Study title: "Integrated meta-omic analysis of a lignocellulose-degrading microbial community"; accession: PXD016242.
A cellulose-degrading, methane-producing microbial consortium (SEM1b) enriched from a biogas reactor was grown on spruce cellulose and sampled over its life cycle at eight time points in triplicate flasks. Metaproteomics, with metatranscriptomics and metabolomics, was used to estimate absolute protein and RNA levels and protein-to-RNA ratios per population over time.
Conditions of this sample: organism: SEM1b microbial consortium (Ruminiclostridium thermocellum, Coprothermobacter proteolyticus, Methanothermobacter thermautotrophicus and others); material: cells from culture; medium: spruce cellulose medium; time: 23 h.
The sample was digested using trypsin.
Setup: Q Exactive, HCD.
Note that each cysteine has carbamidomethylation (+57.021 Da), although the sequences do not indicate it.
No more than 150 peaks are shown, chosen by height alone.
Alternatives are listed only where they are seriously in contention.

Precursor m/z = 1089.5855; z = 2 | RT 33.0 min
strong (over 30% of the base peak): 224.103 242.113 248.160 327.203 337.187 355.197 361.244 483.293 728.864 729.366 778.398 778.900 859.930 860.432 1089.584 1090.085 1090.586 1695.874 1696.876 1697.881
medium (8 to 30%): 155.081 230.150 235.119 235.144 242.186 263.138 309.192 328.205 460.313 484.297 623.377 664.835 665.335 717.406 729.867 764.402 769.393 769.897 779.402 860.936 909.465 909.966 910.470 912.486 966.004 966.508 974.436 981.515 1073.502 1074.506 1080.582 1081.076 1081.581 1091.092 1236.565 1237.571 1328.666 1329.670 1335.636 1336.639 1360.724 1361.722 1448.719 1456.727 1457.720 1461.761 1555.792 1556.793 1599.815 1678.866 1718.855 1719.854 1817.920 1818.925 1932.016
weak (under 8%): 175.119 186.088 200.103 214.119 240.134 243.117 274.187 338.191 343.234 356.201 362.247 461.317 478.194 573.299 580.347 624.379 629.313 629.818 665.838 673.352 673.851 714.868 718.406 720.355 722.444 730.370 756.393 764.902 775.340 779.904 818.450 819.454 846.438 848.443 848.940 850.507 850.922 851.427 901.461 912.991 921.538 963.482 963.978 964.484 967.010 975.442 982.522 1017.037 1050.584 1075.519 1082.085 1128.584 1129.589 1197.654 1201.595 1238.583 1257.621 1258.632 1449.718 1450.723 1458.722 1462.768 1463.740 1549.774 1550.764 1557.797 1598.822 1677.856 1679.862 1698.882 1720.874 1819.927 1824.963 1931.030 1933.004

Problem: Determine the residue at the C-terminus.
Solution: That is lysine (K).

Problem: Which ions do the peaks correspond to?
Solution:
y2+: 248.160
y3+: 361.244
y4+: 460.313
y5+: 623.377
y6+: 722.444
y7+: 850.507
y8+: 921.538
y9+: 1050.584
y10+: 1197.654
y11+: 1360.724
y12+: 1461.761
y13+: 1598.822
y14+: 1695.874
y14++: 848.443
y15++: 912.486
b2+: 155.081
b3+: 242.113
b4+: 355.197
b5+: 483.293
b6+: 580.347
b7+: 717.406
b8+: 818.450
b9+: 981.515
b10+: 1128.584
b11+: 1257.621
b11++: 629.313
b12+: 1328.666
b12++: 664.835
b13+: 1456.727
b13++: 728.864
b14+: 1555.792
b14++: 778.398
b15+: 1718.855
b15++: 859.930
b16+: 1817.920
b16++: 909.465
b17++: 966.004
y2-H2O+: 230.150
y3-H2O+: 343.234
y14-H2O+: 1677.856
b3-H2O+: 224.103
b4-H2O+: 337.187
b9-NH3+: 964.484
b13-NH3++: 720.355
b14-H2O++: 769.393
b15-H2O++: 850.922
a3+: 214.119
a4+: 327.203
prec-H2O++: 1080.582
prec++: 1089.584
internal AQ: 200.103
internal PH: 235.119
internal VY-CO: 235.144
internal IK: 242.186
internal VY: 263.138
internal PHTYFE: 775.340
b3+ M+1: 243.117
a4+ M+1: 328.205
b4-H2O+ M+1: 338.191
b4+ M+1: 356.201
y3+ M+1: 362.247
y4+ M+1: 461.317
b5+ M+1: 484.297
y5+ M+1: 624.379
b11++ M+1: 629.818
b12++ M+1: 665.335
b12++ M+2: 665.838
b7+ M+1: 718.406
b13++ M+1: 729.366
b13++ M+2: 729.867
b13++ M+3: 730.370
b14-H2O++ M+1: 769.897
b14++ M+1: 778.900
b14++ M+2: 779.402
b14++ M+3: 779.904
b8+ M+1: 819.454
y14++ M+1: 848.940
b15-H2O++ M+1: 851.427
b15++ M+1: 860.432
b15++ M+2: 860.936
b16++ M+1: 909.966
b16++ M+2: 910.470
y15++ M+1: 912.991
b17++ M+1: 966.508
b17++ M+2: 967.010
b9+ M+1: 982.522
prec-H2O++ M+1: 1081.076
prec-H2O++ M+2: 1081.581
prec-H2O++ M+3: 1082.085
prec++ M+1: 1090.085
prec++ M+2: 1090.586
prec++ M+3: 1091.092
b10+ M+1: 1129.589
b11+ M+1: 1258.632
b12+ M+1: 1329.670
y11+ M+1: 1361.722
b13+ M+1: 1457.720
b13+ M+2: 1458.722
y12+ M+1: 1462.768
b14+ M+1: 1556.793
b14+ M+2: 1557.797
y13+ M+1: 1599.815
y14-H2O+ M+1: 1678.866
y14-H2O+ M+2: 1679.862
y14+ M+1: 1696.876
y14+ M+2: 1697.881
y14+ M+3: 1698.882
b15+ M+1: 1719.854
b16+ M+1: 1818.925
b16+ M+2: 1819.927

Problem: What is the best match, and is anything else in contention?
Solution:
* PGSIKPHTYFEAQVYVLTK - 0.99

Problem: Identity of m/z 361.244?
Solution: Identity of m/z 361.244: y3+ - the last 3 residues (LTK), charge 1+.

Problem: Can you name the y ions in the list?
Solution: y2, y3, y4, y5, y6, y7, y8, y9, y10, y11, y12, y13, y14 and y15.

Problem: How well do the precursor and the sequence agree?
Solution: Theoretical m/z 1089.5833; mass error +2.0 ppm.